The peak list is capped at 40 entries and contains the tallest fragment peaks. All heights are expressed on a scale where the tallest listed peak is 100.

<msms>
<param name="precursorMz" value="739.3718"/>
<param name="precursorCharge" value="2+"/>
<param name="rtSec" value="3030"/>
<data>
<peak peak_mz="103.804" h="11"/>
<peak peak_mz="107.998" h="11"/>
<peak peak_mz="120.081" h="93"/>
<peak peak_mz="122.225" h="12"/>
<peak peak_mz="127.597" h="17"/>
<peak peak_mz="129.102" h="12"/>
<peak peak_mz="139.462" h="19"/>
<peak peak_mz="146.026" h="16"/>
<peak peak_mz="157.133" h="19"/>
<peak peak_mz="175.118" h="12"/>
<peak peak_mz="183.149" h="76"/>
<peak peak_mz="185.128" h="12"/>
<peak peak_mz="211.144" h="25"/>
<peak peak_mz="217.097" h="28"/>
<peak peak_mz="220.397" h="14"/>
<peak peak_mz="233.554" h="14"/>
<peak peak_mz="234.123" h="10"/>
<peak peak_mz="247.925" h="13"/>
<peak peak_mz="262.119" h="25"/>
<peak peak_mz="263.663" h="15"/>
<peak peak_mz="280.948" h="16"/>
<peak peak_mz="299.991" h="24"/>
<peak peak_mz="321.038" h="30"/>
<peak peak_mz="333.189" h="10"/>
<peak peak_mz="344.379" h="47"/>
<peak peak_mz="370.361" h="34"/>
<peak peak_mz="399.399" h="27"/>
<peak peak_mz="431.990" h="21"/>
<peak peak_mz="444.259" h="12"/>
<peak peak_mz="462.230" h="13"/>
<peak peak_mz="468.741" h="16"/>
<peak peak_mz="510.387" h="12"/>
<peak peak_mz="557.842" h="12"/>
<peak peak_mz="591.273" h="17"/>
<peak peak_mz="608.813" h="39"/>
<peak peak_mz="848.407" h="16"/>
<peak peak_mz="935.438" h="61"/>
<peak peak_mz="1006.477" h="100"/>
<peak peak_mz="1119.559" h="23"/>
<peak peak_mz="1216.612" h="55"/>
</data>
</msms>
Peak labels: {"120.081": "immonium F", "157.133": "internal IA-CO", "175.118": "y1+", "183.149": "internal PI-CO", "185.128": "internal IA", "211.144": "internal PI", "234.123": "a2+", "262.119": "b2+", "333.189": "y3+", "462.230": "y4+", "591.273": "y5+", "608.813": "y11++", "848.407": "y7+", "935.438": "y8+", "1006.477": "y9+", "1119.559": "y10+", "1216.612": "y11+"}
Proposed peptide: FNPIASEKEEGTR, 99%
Modified residues: none | Molecular formula: C63H100N18O23 | Precursor mass error: +5.5 ppm | Backbone bonds with an ion: 9 of 12 | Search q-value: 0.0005 | Source protein: Small ribosomal subunit protein bS16 (rpsP, P0A7T5) | Location: 39-51 | Neutral mass: 1476.729 Da

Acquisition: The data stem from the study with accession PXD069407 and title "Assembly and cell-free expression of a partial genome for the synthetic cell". Sample details: material: cell-free expression reaction (PURE system); time: 16 h at 37 °C; extract: tryptic digest. The sample was digested using trypsin. Instrument used: Q Exactive.